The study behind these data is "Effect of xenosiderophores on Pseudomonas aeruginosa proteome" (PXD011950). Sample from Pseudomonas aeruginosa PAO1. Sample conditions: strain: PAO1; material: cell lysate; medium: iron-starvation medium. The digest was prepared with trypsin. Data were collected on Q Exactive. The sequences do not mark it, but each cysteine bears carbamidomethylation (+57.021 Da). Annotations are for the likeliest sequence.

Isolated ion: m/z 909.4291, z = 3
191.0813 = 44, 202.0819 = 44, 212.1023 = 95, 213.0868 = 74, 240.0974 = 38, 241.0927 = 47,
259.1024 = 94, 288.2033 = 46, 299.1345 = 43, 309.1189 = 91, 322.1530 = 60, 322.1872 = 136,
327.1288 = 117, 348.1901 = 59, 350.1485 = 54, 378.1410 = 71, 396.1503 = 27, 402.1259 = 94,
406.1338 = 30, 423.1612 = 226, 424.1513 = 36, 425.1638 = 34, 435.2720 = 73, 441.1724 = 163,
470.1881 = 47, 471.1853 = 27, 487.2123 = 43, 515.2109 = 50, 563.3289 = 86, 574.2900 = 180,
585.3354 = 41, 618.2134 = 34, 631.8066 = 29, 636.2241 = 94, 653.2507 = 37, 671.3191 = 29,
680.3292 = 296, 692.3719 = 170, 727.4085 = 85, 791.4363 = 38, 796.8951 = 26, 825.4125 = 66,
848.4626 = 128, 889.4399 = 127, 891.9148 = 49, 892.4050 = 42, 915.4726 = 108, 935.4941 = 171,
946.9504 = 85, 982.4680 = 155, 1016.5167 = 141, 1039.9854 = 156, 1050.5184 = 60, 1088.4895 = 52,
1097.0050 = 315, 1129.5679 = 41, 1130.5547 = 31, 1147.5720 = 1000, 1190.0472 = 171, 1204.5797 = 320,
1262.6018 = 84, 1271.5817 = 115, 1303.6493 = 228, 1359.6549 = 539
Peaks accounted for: 288.2033 -> y2; 585.3354 -> y5; 796.8951 -> y13^2+; 825.4125 -> y14^2+; 889.4399 -> y15^2+; 946.9504 -> y16^2+; 982.4680 -> y17^2+; 1039.9854 -> y18^2+; 1097.0050 -> y19^2+; 1190.0472 -> y20^2+; 1271.5817 -> y21^2+; 348.1901 -> b3; 1088.4895 -> y19-NH3^2+
Sequences that fit:
1) AIYWNDADQGTSYREEEIPAELR [99%]
Chemical formula: C119H176N32O42 | Error: +1.3 ppm | Share of listed intensity explained: 19% | Cleavages seen: 11 of 22 | Source protein: Elongation factor G 2 (fusB, Q9I244) | Residues: 191-213 | Species: Pseudomonas aeruginosa | Order not fixed by the main ion series: A1-I2, T11-I18, P19-E21, L22-R23